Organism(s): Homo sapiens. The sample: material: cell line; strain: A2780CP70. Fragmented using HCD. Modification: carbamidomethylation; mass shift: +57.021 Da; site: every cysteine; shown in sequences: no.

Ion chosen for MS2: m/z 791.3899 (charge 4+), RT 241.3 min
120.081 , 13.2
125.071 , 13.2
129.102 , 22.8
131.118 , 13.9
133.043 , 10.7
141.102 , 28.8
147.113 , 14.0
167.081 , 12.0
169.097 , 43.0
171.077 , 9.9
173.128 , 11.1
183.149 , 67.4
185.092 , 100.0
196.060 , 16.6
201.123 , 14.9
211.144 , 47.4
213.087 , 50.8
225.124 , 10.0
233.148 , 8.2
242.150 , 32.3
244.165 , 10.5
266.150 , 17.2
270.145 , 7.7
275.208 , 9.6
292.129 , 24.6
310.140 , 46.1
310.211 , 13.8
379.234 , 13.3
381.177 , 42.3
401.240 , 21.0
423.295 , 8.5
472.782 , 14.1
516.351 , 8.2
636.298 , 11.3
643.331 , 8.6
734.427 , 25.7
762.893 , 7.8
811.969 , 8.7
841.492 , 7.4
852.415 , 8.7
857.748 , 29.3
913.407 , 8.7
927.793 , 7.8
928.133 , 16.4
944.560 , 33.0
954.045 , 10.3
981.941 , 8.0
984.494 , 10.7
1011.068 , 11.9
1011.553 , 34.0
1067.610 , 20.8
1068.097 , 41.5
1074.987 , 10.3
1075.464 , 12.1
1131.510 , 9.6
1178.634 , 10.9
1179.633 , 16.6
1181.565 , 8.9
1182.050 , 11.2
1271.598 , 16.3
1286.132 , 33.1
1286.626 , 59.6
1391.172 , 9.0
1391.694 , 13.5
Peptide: DPPAPLPLVIWHGMGDSCCNPLSMGAIKK at M+1, probability 90%
Modified residues: only the fixed ones
Formula: C139H221N37O39S4
Monoisotopic mass: 3160.5330 Da
Intensity explained: 52%
Taxon: Homo sapiens
Observed mass: 3161.530 Da (M+1 peak)
Fragment annotation: 129.102: y1-H2O, 133.043: imm. C(cam), 147.113: y1, 185.092: a2, 213.087: b2, 242.150: int. GAI, 266.150: int. PPA, 275.208: y2, 292.129: b3-H2O, 310.140: b3, 310.211: int. PLV, 379.234: int. PAPL, 381.177: b4, 423.295: int. LPLV, 472.782: y9^2+, 516.351: y5, 734.427: y7, 857.748: y23^3+, 913.407: y17^2+, 927.793: y25^3+, 928.133: y25^3+ isotope, 944.560: y9, 981.941: y18^2+, 1074.987: y19^2+, 1131.510: y20^2+, 1286.132: y23^2+, 1286.626: y23^2+ isotope, 1391.172: y25^2+